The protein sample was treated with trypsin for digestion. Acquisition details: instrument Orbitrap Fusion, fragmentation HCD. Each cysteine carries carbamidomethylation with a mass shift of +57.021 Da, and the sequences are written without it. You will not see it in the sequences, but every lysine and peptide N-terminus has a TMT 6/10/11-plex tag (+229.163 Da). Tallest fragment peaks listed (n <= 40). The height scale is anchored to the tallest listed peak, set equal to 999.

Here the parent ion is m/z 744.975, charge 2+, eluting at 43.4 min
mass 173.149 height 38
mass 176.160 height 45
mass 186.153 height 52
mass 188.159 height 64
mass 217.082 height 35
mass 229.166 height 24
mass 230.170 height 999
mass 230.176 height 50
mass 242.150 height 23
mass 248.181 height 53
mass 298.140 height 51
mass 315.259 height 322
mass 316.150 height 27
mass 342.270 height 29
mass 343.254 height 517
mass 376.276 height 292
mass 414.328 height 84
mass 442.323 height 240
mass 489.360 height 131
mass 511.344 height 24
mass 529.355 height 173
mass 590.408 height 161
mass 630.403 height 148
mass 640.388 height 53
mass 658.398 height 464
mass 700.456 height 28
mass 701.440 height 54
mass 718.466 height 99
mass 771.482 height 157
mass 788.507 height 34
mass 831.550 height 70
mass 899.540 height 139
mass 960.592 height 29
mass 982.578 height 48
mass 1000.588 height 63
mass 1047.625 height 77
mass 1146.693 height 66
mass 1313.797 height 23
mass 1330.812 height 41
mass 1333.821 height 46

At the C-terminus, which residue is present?
Lysine [K].

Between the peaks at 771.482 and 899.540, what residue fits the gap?
The step is 128.058; glutamine (Q) has residue mass 128.059 and matches it.

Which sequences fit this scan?
LVSEIQTLK
Assignment confidence: very high, 99%
Next best: none

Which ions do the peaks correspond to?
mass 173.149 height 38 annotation unknown
mass 176.160 height 45 annotation unknown
mass 186.153 height 52 annotation unknown
mass 188.159 height 64 annotation unknown
mass 217.082 height 35 annotation internal SE
mass 229.166 height 24 annotation unknown
mass 230.170 height 999 annotation tag ion
mass 230.176 height 50 annotation unknown
mass 242.150 height 23 annotation internal IQ
mass 248.181 height 53 annotation unknown
mass 298.140 height 51 annotation internal VSE-18
mass 315.259 height 322 annotation a1
mass 316.150 height 27 annotation internal VSE
mass 342.270 height 29 annotation unknown
mass 343.254 height 517 annotation b1
mass 376.276 height 292 annotation y1
mass 414.328 height 84 annotation a2
mass 442.323 height 240 annotation b2
mass 489.360 height 131 annotation y2
mass 511.344 height 24 annotation b3-18
mass 529.355 height 173 annotation b3
mass 590.408 height 161 annotation y3
mass 630.403 height 148 annotation a4
mass 640.388 height 53 annotation b4-18
mass 658.398 height 464 annotation b4
mass 700.456 height 28 annotation y4-18
mass 701.440 height 54 annotation y4-17
mass 718.466 height 99 annotation y4
mass 771.482 height 157 annotation b5
mass 788.507 height 34 annotation unknown
mass 831.550 height 70 annotation y5
mass 899.540 height 139 annotation b6
mass 960.592 height 29 annotation y6
mass 982.578 height 48 annotation b7-18
mass 1000.588 height 63 annotation b7
mass 1047.625 height 77 annotation y7
mass 1146.693 height 66 annotation y8
mass 1313.797 height 23 annotation unknown
mass 1330.812 height 41 annotation unknown
mass 1333.821 height 46 annotation unknown

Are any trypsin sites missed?
No missed cleavages.

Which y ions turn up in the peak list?
y1, y2, y3, y4, y5, y6, y7 and y8.

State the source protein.
Tax1-binding protein 1 homolog (Tax1bp1, Q66HA4), residues 297 to 305; it is shared, with other genes numbering 1.